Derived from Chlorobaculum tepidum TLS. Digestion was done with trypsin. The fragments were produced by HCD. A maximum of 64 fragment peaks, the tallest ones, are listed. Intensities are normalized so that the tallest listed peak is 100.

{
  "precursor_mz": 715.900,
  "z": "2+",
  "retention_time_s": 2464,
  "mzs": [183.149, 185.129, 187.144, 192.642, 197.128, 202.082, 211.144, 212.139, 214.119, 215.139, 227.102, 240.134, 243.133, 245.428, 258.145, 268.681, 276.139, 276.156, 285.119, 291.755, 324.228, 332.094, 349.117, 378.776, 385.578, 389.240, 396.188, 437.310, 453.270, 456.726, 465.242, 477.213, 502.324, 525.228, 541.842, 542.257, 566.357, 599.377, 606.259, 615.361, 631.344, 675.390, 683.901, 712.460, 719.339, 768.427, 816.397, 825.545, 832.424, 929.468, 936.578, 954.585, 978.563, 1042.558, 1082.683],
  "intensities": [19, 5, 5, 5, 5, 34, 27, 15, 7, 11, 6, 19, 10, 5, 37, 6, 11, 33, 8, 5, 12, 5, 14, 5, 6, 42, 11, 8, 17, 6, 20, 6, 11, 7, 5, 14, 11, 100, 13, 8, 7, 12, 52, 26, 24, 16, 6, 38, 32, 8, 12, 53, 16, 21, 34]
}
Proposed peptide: SNM(ox)KELLPILEK
Match probability: 99%
Lower-ranked matches: none found
Mods: oxidation on M3
Molecular formula: C63H111N15O20S
Calculated mass: 1429.7851 Da
Explained intensity: 84%
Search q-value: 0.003
Species: Chlorobaculum tepidum
Peptide ends: one end was not made by the enzyme
Fragment annotation: 183.149: internal-LP-CO, 202.082: b2, 211.144: internal-LP, 215.139: internal-EL-CO, 243.133: internal-EL, 258.145: y2-H2O, 276.139: internal-M(ox)K, 276.156: y2, 285.119: b3-CH4SO, 324.228: internal-LLP, 332.094: b3-NH3, 349.117: b3, 389.240: y3, 437.310: internal-LLPI, 453.270: internal-ELLP, 456.726: b8-NH3 2+, 465.242: b8 2+, 477.213: b4, 502.324: y4, 541.842: y9 2+, 542.257: b5-CH4SO, 599.377: y5, 606.259: b5, 615.361: y10 2+, 683.901: parent-CH4SO 2+, 712.460: y6, 719.339: b6, 768.427: b7-CH4SO, 825.545: y7, 832.424: b7, 929.468: b8, 936.578: y8-H2O, 954.585: y8, 978.563: b9-CH4SO, 1042.558: b9, 1082.683: y9